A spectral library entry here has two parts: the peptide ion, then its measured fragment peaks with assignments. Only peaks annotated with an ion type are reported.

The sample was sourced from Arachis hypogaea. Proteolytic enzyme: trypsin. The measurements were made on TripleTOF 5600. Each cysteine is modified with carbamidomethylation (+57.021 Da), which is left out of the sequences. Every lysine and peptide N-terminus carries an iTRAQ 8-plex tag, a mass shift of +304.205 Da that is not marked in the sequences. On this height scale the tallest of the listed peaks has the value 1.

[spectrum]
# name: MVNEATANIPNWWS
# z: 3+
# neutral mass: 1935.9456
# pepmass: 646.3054
质荷比,相对强度,归属
159.092,1.00,imm(W)
173.094,0.08,internal-AT
212.105,0.34,internal-PN
305.207,0.11,intact tag
398.186,0.16,internal-PNW
408.257,0.14,a1
436.248,0.60,b1
487.211,0.05,internal-NWW
507.323,0.06,a2
535.320,0.32,b2
649.360,0.25,b3
671.304,0.05,y5-H2O
778.408,0.06,b4
849.456,0.10,b5
932.477,0.07,b6-H2O
950.478,0.09,b6
1117.578,0.07,b8-H2O
1135.560,0.13,b8
1231.643,0.05,b9-NH3
1248.665,0.09,b9
Estimated probability: 0.99

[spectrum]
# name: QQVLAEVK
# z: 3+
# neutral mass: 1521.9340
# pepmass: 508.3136
质荷比,相对强度,归属
433.268,0.57,b1
451.313,1.00,y1
550.405,0.16,y2
561.332,0.76,b2
632.391,0.19,a3
660.401,0.14,b3
661.400,0.26,y3-H2O
679.432,0.18,y3
750.469,0.21,y4
773.477,0.29,b4
863.530,0.12,y5
973.566,0.17,b6
Estimated probability: 0.99